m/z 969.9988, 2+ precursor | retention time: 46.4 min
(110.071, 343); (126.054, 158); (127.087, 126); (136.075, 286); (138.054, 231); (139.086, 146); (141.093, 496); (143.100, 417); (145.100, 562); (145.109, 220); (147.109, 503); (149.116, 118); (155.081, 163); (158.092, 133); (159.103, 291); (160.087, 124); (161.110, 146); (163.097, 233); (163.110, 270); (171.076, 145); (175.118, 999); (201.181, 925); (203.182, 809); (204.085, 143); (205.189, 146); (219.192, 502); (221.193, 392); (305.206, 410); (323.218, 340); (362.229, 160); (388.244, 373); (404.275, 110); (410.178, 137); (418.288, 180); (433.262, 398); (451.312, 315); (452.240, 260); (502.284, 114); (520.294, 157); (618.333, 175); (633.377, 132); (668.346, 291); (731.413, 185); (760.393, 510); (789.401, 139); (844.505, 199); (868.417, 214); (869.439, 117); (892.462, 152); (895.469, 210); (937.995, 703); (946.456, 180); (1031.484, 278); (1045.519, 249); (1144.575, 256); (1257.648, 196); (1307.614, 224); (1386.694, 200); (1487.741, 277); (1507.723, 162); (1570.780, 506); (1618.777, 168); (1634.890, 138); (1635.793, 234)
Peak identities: 175.118 [y1 +R], 668.346 [y5], 868.417 [y7 +AE], 1031.484 [y8 +Y], 1144.575 [y9 +L], 1257.648 [y10 +L], 1386.694 [y11 +E], 1487.741 [y12 +T], 452.240 [b1 +[iTRAQ8plex]-M[Oxidation]], 158.092 [y1-NH3], 410.178 [y3-NH3], 618.333 [b3-CH4SO], 844.505 [b5-CH4SO], 937.995 [parent-CH4SO²⁺], 110.071 [immonium H], 136.075 [immonium Y]
What it could be:
  [iTRAQ8plex]-M[Oxidation]TELLYAELQHDR	confident
Mass error: +0.4 ppm
Bonds covered: 8 of 12
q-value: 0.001
Neutral mass: 1937.983 Da

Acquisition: The sample was prepared from Trichinella pseudospiralis. Sample details: material: excretory-secretory products of muscle larvae; time: muscle larva stage; isolates mixed: USA, Australia, Russia (2 channels each). The digestion used trypsin. Note that the instrument was Q Exactive.